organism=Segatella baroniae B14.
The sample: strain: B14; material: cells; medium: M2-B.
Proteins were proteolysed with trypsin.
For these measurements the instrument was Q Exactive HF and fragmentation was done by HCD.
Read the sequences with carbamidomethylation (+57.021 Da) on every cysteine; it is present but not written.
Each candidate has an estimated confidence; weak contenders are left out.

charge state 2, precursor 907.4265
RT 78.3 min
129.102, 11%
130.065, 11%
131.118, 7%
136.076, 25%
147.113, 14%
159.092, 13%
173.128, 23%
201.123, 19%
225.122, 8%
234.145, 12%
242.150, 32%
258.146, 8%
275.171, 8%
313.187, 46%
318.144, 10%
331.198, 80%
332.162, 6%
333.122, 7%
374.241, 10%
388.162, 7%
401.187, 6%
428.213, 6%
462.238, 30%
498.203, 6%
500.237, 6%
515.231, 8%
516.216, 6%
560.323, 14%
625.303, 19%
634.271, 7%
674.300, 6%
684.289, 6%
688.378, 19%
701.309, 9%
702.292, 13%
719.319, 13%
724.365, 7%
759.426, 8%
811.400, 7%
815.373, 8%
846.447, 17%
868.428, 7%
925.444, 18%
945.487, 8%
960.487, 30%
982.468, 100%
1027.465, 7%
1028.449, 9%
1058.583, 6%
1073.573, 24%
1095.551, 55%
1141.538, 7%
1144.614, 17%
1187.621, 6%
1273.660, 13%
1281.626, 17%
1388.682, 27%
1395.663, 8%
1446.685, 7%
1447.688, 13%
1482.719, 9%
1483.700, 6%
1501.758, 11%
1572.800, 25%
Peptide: SLMSNWLGGGSVYMPSK - fairly high, 90%
Mods: none
Molecular formula: C80H124N20O24S2
Monoisotopic mass: 1812.8539 Da
Share of listed intensity explained: 60%
Backbone bonds with an ion: 15 of 16
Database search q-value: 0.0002
From protein: Fibronectin type III domain protein (PBR_2610, D8DYW5)
Position in protein: 507-523
Organism: Segatella baroniae
Neutral mass: 1812.838 Da
Explained peaks: y1-H2O+ at 129.102; Imm-Y at 136.076; y1+ at 147.113; Imm-W at 159.092; a2+ at 173.128; b2+ at 201.123; y2+ at 234.145; y3-H2O+ at 313.187; y3+ at 331.198; b3+ at 332.162; internal MSN at 333.122; internal SNW at 388.162; b4-H2O+ at 401.187; y4+ at 462.238; b5-H2O+ at 515.231; b5-NH3+ at 516.216; y5+ at 625.303; b6-H2O+ at 701.309; b6-NH3+ at 702.292; b6+ at 719.319; y6+ at 724.365; y7+ at 811.400; b7-NH3+ at 815.373; y8+ at 868.428; y9+ at 925.444; y10+ at 982.468; y11+ at 1095.551; y12+ at 1281.626; y13+ at 1395.663; y14+ at 1482.719
Probable co-eluting peptide: IQALDEALNSAGAWVQK [z=2] - b2+ at 242.150; y2+ at 275.171; y3+ at 374.241; y4+ at 560.323; y6+ at 688.378; y8+ at 846.447; y9+ at 960.487; y10+ at 1073.573; y11+ at 1144.614; y12+ at 1273.660; y13+ at 1388.682; y14+ at 1501.758; y15+ at 1572.800